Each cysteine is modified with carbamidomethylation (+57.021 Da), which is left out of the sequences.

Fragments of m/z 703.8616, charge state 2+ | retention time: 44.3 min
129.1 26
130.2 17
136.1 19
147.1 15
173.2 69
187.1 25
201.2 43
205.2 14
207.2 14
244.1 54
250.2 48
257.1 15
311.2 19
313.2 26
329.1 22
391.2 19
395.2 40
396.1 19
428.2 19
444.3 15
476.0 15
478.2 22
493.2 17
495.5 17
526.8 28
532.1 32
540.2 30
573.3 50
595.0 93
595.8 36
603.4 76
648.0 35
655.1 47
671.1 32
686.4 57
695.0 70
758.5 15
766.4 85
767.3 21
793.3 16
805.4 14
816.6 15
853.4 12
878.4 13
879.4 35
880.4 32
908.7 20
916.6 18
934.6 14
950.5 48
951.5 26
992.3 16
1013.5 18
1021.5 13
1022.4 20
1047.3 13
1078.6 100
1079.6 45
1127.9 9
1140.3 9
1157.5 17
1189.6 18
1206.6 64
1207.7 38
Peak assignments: 395.2 -> y3 +YGR; 532.1 -> y4 +H; 603.4 -> y5 +A; 766.4 -> y6 +Y; 879.4 -> y7 +L; 950.5 -> y8 +A; 476.0 -> y8²⁺; 1021.5 -> y9 +A; 1078.6 -> y10 +G; 1206.6 -> y11 +Q; 201.2 -> b2 +TV; 329.1 -> b3 +Q; 1189.6 -> y11-NH3; 311.2 -> b3-H2O; 1157.5 -> b11-H2O; 173.2 -> a2; 695.0 -> precursor-H2O²⁺; 136.1 -> Y immonium; 767.3 -> y6 13C; 951.5 -> y8 13C; 1079.6 -> y10 13C; 1207.7 -> y11 13C
First choice: TVQGAALYAHYGR [almost certain, 99%]
Modifications: none; Chemical formula: C63H95N19O18; Share of listed intensity explained: 47%; Bonds covered: 9 of 12; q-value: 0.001; Protein match: Transferrin receptor protein 1 (tfr1a, Q5MPX4); Residues: 220-232; Organism: Danio rerio

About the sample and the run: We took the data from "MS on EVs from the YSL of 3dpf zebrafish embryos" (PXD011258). Taxonomy: Danio rerio. The sample: material: extracellular vesicles. Digestion: trypsin. Mass spectrometer: LTQ Orbitrap. Fragmentation method: HCD. Low-resolution MS/MS; allow 0.5 m/z on fragment masses.